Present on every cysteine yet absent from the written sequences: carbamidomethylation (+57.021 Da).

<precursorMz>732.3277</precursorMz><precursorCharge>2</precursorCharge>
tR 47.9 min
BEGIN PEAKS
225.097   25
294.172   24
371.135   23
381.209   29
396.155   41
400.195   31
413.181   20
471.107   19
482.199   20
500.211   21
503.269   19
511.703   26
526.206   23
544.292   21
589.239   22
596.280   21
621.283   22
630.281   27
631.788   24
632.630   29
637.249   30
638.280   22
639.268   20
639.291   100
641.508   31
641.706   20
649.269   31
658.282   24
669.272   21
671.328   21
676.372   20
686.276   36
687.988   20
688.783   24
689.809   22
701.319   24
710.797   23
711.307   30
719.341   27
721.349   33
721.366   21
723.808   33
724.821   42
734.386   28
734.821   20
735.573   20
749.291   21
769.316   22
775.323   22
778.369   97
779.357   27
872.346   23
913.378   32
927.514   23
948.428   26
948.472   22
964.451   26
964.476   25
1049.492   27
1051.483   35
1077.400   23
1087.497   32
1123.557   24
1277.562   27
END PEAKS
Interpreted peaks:
m/z 721.349: y6
m/z 778.369: y7 +G
m/z 964.451: y8 +W
m/z 1051.483: y9 +S
m/z 1277.562: y11 +PE
m/z 639.291: y11^2
m/z 413.181: b3 +WPE
m/z 500.211: b4 +S
m/z 630.281: y11-H2O^2
m/z 482.199: b4-H2O
m/z 723.808: parent-NH3^2
Interpretation: WPESWGMDSLQK, probability 90%
Modifications: none
Mass error: -9.7 ppm
Explained intensity: 25%
Bonds covered: 5 of 11
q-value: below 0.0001
Neutral mass: 1462.641 Da
Order not fixed by the main ion series: P2-E3, M7-K12

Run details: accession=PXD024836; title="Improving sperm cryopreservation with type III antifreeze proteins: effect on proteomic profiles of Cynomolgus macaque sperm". Sample conditions: organism: Macaca fascicularis; material: sperm. Cleavage enzyme: trypsin. Acquired on timsTOF Pro.